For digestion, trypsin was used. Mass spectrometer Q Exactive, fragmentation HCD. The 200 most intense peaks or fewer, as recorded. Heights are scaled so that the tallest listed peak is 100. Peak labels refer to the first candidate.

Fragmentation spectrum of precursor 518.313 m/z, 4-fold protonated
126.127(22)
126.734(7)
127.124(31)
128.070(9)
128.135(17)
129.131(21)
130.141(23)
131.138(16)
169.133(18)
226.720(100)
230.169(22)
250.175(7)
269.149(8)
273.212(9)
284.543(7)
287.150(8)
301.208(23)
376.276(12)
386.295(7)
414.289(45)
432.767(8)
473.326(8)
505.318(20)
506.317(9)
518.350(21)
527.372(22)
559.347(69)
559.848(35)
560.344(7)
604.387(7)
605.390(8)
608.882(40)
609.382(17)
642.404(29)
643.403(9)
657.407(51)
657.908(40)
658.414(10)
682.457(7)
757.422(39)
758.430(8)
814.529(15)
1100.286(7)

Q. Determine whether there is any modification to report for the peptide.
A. Yes. Present: a TMT 6/10/11-plex tag on the N-terminus and a TMT 6/10/11-plex tag on K14.

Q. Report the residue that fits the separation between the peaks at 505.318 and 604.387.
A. The interval measures 99.069 and matches valine (V), residue mass 99.068.

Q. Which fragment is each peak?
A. y1 +K[+229.1629] (376.28), y2 +E (505.32), y3 +V (604.39), y5 +PL (814.53), y7^2 +FR (559.35), y8^2 +V (608.88), y9^2 +P (657.41), b1 +[+229.1629]-A (301.21), b2 +L (414.29), b3 +L (527.37), b4 +D (642.40), b5 +D (757.42), a1 (273.21), a2 (386.30), intact tag (230.17), tag reporter (126.13), tag reporter (127.12), tag reporter (128.14), tag reporter (129.13), tag reporter (130.14), tag reporter (131.14), y2 13C (506.32), y7^2 13C (559.85), y7^2 13C2 (560.34), y8^2 13C (609.38), b4 13C (643.40), y9^2 13C (657.91), y9^2 13C2 (658.41), b5 13C (758.43)

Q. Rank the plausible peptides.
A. [+229.1629]-ALLDDPVFRPLVEK[+229.1629] [99%]

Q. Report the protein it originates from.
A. L-ascorbate peroxidase 1, cytosolic (APX1, Q05431), residues 210 to 223; it is shared, with other genes numbering 1.